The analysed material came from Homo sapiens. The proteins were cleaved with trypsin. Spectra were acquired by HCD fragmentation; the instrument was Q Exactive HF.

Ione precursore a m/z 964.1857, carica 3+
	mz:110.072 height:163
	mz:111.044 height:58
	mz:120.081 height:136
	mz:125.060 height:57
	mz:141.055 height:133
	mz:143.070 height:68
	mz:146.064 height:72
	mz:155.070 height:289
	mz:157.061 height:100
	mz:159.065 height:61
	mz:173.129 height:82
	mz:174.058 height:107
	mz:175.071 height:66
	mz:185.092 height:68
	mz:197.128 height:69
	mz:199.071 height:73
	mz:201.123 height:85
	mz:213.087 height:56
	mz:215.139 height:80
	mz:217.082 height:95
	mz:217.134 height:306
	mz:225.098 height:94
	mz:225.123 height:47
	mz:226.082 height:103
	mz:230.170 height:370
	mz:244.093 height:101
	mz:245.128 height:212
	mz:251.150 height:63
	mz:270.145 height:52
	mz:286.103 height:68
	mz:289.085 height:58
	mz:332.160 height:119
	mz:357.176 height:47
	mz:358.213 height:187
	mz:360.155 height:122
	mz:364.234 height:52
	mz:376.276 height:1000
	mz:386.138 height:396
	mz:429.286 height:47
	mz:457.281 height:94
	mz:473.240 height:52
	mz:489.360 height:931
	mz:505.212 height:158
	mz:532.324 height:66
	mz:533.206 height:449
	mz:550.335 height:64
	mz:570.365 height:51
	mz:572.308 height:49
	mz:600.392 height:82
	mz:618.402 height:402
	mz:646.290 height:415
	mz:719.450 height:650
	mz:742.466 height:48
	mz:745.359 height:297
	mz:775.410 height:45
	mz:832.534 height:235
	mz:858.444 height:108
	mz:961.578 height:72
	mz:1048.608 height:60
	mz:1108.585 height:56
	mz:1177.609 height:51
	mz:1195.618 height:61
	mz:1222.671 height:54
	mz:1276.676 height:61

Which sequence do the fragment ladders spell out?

The neutral mass is 2889.535 Da for the 3+ precursor at m/z 964.1857.

y series | from C-terminus | start H2O + H+ (19.018):
y1 376.276: +357.258 = K(+229.16)
y2 489.360: +113.084 = L/I
y3 618.402: +129.042 = E
y4 719.450: +101.048 = T
y5 832.534: +113.084 = L/I
y6 961.578: +129.044 = E
y7 1048.608: +87.030 = S
y9 1222.671: +174.063 = perhaps S + S
Step from the final y ion to the whole peptide (MH+): 1667.87 = a gap (residues unknown)

b series read N-terminus first; origin at a proton (1.007):
b1 174.058: +173.051 = M with the terminal +42.01
b2 289.085: +115.027 = D
b3 386.138: +97.053 = P
b4 533.206: +147.068 = F
b5 646.290: +113.084 = L/I
b6 745.359: +99.069 = V
b7 858.444: +113.085 = L/I
b9 1108.585: +250.141 = a mass that would fit H + L/I
b10 1195.618: +87.033 = S

From b 1195.618, y 1222.671 and the neutral mass: 473.26 = a gap (residues unknown)

That gives (ac)-MDPFLVL[250.141 Da]S[473.26 Da][174.063 Da]SELTELK(tmt); these steps do not settle the rest. I and L are not distinguished.

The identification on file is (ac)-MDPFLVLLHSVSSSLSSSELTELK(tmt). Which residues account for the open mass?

The gap of 250.141 is LH, calculated 250.143.
The gap of 473.26 is VSSSL, calculated 473.249.
The gap of 174.063 is SS, calculated 174.064.
The whole peptide comes to 2889.525 Da, against 2889.535 measured.

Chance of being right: 99%
Matched peaks: imm. H at 110.072 | imm. F at 120.081 | a1 at 146.064 | internal SS-H2O at 157.061 | internal SL-CO at 173.129 | b1 at 174.058 | internal SS at 175.071 | internal DP-CO at 185.092 | internal LT-H2O at 197.128 | internal SE-H2O at 199.071 | internal SL at 201.123 | internal DP at 213.087 | internal LT at 215.139 | internal SE at 217.082 | internal PF-CO at 217.134 | internal HS at 225.098 | cleaved tag at 230.170 | internal PF at 245.128 | internal LH at 251.150 | b2 at 289.085 | internal PFL at 358.213 | internal DPF at 360.155 | internal LLH at 364.234 | y1 at 376.276 | b3 at 386.138 | internal PFLV at 457.281 | internal DPFL at 473.240 | y2 at 489.360 | a4 at 505.212 | b4 at 533.206 | internal PFLVL at 570.365 | y3-H2O at 600.392 | y3 at 618.402 | b5 at 646.290 | y4 at 719.450 | b6 at 745.359 | y5 at 832.534 | b7 at 858.444 | y6 at 961.578 | y7 at 1048.608 | b9 at 1108.585 | b10-H2O at 1177.609 | b10 at 1195.618 | y9 at 1222.671 | b11-H2O at 1276.676